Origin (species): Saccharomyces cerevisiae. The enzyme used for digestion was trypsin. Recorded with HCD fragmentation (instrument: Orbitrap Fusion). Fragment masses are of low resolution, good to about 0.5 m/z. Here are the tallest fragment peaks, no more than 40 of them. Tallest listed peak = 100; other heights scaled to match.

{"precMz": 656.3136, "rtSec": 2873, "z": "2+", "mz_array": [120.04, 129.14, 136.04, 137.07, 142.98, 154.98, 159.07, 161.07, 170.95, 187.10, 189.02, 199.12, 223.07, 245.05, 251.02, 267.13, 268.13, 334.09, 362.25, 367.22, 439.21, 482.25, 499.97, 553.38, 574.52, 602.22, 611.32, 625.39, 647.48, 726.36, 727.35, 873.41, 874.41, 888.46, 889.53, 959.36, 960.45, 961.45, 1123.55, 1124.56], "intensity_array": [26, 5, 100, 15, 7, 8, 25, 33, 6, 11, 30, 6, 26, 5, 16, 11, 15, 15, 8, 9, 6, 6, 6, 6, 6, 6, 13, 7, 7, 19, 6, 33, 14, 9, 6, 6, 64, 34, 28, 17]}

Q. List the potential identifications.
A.
#1 TSYSFDEDVLK[Label:13C(6)15N(2)] (confidence 99%)

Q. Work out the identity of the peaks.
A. 136.04 -> imm. Y, 960.45 -> y8, 961.45 -> y8 M+1, 161.07 -> a2, 873.41 -> y7, 189.02 -> b2, 1123.55 -> y9, 120.04 -> imm. F, 726.36 -> y6, 1124.56 -> y9 M+1, 268.13 -> y2, 334.09 -> b3-H2O, 874.41 -> y7 M+1, 611.32 -> y5, 367.22 -> y3, 154.98 -> y1, 647.48 -> parent-H2O++, 482.25 -> y4, 553.38 -> y9-H2O++, 170.95 -> b2-H2O, 727.35 -> y6 M+1, 439.21 -> b4

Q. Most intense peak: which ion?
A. m/z 136.04 corresponds to imm. Y, i.e. the immonium ion of tyrosine.

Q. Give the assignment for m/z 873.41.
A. Identity of m/z 873.41: y7 - the last 7 residues (FDEDVLK), charge 1+.

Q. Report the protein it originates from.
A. Transketolase 2 (TKL2, P33315), residues 195 to 205.